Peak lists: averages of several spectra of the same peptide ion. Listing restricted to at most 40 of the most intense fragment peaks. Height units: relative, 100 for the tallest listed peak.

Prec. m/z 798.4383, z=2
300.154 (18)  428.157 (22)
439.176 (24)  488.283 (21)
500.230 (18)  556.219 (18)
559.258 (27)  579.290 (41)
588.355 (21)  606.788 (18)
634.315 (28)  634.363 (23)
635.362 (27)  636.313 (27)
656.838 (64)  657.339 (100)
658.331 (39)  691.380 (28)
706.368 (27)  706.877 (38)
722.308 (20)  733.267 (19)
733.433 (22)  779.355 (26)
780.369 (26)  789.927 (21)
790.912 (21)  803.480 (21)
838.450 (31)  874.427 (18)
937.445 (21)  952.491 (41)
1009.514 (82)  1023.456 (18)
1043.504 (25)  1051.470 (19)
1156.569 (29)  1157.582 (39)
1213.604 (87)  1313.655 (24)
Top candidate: IAVVGFGNFGQFLAR
Certainty: very strong, 99%
Theoretical neutral mass: 1594.8620 Da; Bonds covered: 9 of 14; Residues whose order the peaks leave open: I1-A2, Q11-R15
Fragment ions:
634.363: y5
691.380: y6
838.450: y7
952.491: y8
1009.514: y9
1156.569: y10
1213.604: y11
656.838: y12 2+
706.368: y13 2+
657.339: y12 2+ iso1
706.877: y13 2+ iso1
1157.582: y10 iso1

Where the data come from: The specimen is from Zea mays. MS/MS fragmentation: CID.